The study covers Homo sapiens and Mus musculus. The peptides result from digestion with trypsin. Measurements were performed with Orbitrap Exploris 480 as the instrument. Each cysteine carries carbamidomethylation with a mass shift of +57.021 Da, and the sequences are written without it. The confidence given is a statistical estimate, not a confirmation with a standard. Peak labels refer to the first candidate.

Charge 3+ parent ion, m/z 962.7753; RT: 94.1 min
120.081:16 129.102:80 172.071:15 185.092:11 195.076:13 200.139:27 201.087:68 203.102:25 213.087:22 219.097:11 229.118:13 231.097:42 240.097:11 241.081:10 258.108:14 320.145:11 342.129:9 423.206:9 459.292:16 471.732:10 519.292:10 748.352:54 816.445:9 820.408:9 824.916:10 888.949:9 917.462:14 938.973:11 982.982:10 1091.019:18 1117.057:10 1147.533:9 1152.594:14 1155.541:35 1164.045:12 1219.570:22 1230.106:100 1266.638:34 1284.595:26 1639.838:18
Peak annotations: y2 +EA = 219.097; y3 +T = 320.145; b2 +NG = 172.071; b6 = 748.352; b7++ +P = 423.206; b8++ +P = 471.732; b10 +PL = 1152.594; b11 +N = 1266.638; b14 +PYL = 1639.838; b15++ +H = 888.949; b16++ +G = 917.462; b17++ +M = 982.982; b19++ +SE = 1091.019; b20++ +E = 1155.541; b21++ +Q = 1219.570; y2-H2O = 201.087; internal-ET-CO = 203.102; internal-ET-H2O = 213.087; internal-ET = 231.097; internal-EQ-H2O = 240.097; internal-EQ = 258.108; internal-PPPLN = 519.292; imm(F) = 120.081
ID: NGSFWRPPPLNPYLHGMSEEQETEA 98%
PTMs: none | Formula: C128H184N34O41S | Explained intensity: 57% | Backbone bonds with an ion: 15 of 24 | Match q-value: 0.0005 | Neutral mass: 2885.304 Da | Order taken from the database: N1-G2, S3-R6, P9-L10, P12-L14, S18-E19, E24-A25